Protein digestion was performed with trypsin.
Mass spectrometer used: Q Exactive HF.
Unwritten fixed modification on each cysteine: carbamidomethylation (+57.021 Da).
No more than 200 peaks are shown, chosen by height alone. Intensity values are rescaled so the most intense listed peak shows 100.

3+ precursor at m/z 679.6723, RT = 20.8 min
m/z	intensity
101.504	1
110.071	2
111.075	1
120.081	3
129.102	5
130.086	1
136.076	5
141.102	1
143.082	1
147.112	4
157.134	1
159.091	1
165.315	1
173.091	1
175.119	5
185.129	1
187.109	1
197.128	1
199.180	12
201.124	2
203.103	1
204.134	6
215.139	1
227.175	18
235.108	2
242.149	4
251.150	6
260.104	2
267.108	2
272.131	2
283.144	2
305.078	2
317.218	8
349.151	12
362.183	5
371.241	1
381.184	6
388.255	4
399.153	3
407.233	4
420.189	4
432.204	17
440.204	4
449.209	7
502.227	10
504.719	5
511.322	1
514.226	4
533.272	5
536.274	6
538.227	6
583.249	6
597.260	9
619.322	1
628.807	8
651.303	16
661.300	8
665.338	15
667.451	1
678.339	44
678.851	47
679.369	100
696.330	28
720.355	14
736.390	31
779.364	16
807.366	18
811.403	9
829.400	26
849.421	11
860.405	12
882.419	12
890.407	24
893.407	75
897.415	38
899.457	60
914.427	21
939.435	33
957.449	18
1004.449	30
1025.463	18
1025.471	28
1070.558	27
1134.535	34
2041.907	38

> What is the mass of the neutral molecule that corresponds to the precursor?
Multiplying (m/z − 1.00728) by 3 gives a neutral mass of 2035.995 Da.

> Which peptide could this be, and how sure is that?
KDHSEVSNQLYANYAIGK
Confidence: 99%
Runners-up: n/a

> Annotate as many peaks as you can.
H immonium: 110.07
H immonium+i: 111.08
y1-H2O: 129.10
y1-NH3: 130.09
Y immonium: 136.08
y1: 147.11
y2-NH3: 187.11
y2: 204.13
internal-AIG: 242.15
y3: 317.22
internal-YAN: 349.15
b3: 381.18
y4: 388.26
internal-ANYA: 420.19
b8-H2O²⁺: 440.20
b8²⁺: 449.21
b9-NH3²⁺: 504.72
b5: 597.26
y11-NH3²⁺: 619.32
b11²⁺: 651.30
b6: 696.33
y7: 736.39
b8: 897.42
y8: 899.46
b9: 1025.46